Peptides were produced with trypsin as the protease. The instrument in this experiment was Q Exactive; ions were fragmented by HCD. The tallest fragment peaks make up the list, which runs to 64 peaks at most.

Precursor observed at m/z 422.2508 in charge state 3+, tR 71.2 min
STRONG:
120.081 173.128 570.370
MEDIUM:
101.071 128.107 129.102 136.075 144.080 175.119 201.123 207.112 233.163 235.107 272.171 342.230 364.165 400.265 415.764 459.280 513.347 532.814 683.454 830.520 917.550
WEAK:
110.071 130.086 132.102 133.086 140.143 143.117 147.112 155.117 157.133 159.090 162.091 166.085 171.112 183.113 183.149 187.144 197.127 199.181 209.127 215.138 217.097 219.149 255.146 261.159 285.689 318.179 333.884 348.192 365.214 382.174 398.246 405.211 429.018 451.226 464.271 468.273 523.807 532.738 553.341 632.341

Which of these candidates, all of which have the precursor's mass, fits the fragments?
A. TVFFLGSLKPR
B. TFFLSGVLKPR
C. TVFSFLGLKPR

Final answer: C, TVFSFLGLKPR.

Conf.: secure
Annotated peaks: imm(F) at 120.08; internal LG-CO at 143.12; internal LG at 171.11; a2 at 173.13; y1 at 175.12; b2-H2O at 183.11; b2 at 201.12; internal FS-CO at 207.11; internal FS-H2O at 217.10; internal FL-CO at 233.16; internal FS at 235.11; y2-NH3 at 255.15; internal FL at 261.16; y2 at 272.17; y5^2 at 285.69; internal FLG at 318.18; y6^2 at 342.23; b3 at 348.19; internal FSF-H2O at 364.17; internal FSF at 382.17; y3 at 400.27; internal SFLG at 405.21; y7^2 at 415.76; y8^2 at 459.28; y4 at 513.35; y9-H2O^2 at 523.81; y9^2 at 532.81; y5-NH3 at 553.34; y5 at 570.37; y6 at 683.45; y7 at 830.52; y8 at 917.55